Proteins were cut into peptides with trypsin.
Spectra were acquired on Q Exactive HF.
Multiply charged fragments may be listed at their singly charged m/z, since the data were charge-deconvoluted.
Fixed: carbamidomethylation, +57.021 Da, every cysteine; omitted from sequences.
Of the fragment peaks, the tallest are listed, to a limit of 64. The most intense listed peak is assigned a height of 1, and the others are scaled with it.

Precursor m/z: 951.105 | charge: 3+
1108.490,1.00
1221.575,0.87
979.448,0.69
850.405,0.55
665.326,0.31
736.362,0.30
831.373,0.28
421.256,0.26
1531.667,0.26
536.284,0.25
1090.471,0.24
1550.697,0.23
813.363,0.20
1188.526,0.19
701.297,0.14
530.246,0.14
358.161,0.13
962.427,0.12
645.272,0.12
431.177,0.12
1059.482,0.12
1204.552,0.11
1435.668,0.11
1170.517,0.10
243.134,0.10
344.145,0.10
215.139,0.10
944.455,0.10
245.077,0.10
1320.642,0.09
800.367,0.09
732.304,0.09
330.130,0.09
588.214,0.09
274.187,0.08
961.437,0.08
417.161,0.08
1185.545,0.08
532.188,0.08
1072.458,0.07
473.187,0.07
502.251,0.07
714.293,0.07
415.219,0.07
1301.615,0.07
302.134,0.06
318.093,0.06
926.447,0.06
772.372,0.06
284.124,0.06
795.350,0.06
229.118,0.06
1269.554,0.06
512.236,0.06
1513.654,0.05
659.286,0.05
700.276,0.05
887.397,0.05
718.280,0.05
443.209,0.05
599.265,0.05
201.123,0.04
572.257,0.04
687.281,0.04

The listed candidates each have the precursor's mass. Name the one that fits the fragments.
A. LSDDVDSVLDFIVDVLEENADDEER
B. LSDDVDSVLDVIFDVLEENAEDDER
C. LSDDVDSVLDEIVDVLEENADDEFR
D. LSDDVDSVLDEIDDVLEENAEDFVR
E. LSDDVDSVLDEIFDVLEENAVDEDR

D, i.e. LSDDVDSVLDEIDDVLEENAEDFVR.

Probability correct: 0.99
Fragment matches: y2 (274.187), y3 (421.256), y4 (536.284), y5 (665.326), y6 (736.362), y7 (850.405), y8 (979.448), y9 (1108.490), y10 (1221.575), y11 (1320.642), y12 (1435.668), y13 (1550.697), b2 (201.123), b4 (431.177), b5 (530.246), b6 (645.272), b7 (732.304), b8 (831.373), b9 (944.455), b10 (1059.482), b11 (1188.526), b12 (1301.615), b14 (1531.667), y8-18 (961.437), y8-17 (962.427), y9-18 (1090.471), y10-17 (1204.552), b5-18 (512.236), b7-18 (714.293), b8-18 (813.363), b9-18 (926.447), b11-18 (1170.517), b14-18 (1513.654), a5 (502.251), int. EI-28 (215.139), int. LD (229.118), int. EI (243.134), int. DE (245.077), int. VDS-18 (284.124), int. VDS (302.134), int. SDD (318.093), int. DDV (330.130), int. IDD (344.145), int. LDE (358.161), int. DSVL (415.219), int. SDDV (417.161), int. DEID (473.187)